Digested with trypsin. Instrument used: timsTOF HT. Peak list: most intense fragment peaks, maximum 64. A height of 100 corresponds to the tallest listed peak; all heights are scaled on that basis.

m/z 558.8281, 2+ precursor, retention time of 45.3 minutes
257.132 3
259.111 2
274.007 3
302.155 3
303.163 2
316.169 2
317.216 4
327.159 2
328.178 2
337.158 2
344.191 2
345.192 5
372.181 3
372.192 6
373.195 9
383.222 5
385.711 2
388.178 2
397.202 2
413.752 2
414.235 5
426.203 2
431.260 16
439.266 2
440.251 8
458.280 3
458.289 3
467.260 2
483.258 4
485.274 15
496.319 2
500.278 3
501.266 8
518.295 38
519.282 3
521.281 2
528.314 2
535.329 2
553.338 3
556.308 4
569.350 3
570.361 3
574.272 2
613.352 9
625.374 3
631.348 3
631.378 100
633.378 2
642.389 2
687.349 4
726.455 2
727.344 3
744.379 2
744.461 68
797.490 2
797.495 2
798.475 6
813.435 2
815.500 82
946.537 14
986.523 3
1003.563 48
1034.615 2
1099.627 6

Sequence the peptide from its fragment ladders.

Taking the precursor at m/z 558.8281 with its charge of 2+, we get a neutral mass of 1115.642 Da.

From the C-terminus, the y series, with water plus one proton (19.018) as its origin:
y? 317.216: +298.198 = an unread stretch
y? 431.260: +114.044 = N
y? 518.295: +87.035 = S
y? 631.378: +113.083 = L/I
y? 744.461: +113.083 = L/I
y? 815.500: +71.039 = A
y? 946.537: +131.037 = M
y? 1003.563: +57.026 = G
Taking the last y ion from MH+ leaves 113.09 = L/I

In the b series, reading runs from the N-terminus and begins at a proton (1.007):
b? 302.155: +301.148 = an unread stretch
b? 373.195: +71.040 = A

The steps fix LGMALLSN<gap 298.198>, where a mass stands for residues that they leave open. L is written for L/I.

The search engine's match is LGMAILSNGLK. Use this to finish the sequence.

298.198 Da is GLK, whose residues add up to 298.200.
Peptide mass: 1115.637 Da (calculated).

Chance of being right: 99%
Matched peaks: 317.22 -> y3; 431.26 -> y4; 518.30 -> y5; 631.38 -> y6; 744.46 -> y7; 815.50 -> y8; 946.54 -> y9; 1003.56 -> y10; 302.16 -> b3; 373.20 -> b4; 414.24 -> y4-NH3; 500.28 -> y5-H2O; 501.27 -> y5-NH3; 726.46 -> y7-H2O; 797.49 -> y8-H2O; 798.48 -> y8-NH3; 986.52 -> y10-NH3; 316.17 -> int(MAI)